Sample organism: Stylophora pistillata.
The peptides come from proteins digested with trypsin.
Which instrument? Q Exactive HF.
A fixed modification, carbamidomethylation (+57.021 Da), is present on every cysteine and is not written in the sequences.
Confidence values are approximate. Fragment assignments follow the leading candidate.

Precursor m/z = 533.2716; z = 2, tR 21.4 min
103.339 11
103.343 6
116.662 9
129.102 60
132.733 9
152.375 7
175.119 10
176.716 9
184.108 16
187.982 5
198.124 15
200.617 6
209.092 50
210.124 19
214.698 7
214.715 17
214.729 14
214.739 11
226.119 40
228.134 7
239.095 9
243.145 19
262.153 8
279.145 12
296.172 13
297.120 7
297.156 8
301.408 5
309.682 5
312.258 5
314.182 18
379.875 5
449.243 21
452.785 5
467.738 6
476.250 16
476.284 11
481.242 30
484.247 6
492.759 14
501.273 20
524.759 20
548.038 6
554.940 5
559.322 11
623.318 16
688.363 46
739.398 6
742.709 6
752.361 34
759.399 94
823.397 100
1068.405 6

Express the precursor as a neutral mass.
M = (m/z − 1.00728) × 2 = 1064.529 Da.

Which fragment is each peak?
175.119  y1
226.119  b2-NH3
243.145  b2
262.153  y2
296.172  b3-H2O
297.156  b3-NH3
314.182  b3
467.738  y8-NH3++
476.250  y8++
476.284  y4
501.273  parent-CH4SO++
524.759  parent-NH3++
559.322  y5-CH4SO
623.318  y5
688.363  y6-CH4SO
752.361  y6
759.399  y7-CH4SO
823.397  y7

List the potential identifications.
{"NKAEM[Oxidation]TLSR": "secure, 99%"}

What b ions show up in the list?
b2 and b3.

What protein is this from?
Inactive pancreatic lipase-related protein 1 (Pnliprp1, A0A2B4SNE4), residues 224 to 232.

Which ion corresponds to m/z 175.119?
The ion observed at m/z 175.119 is y1. It represents the last residue (R), charge 1+.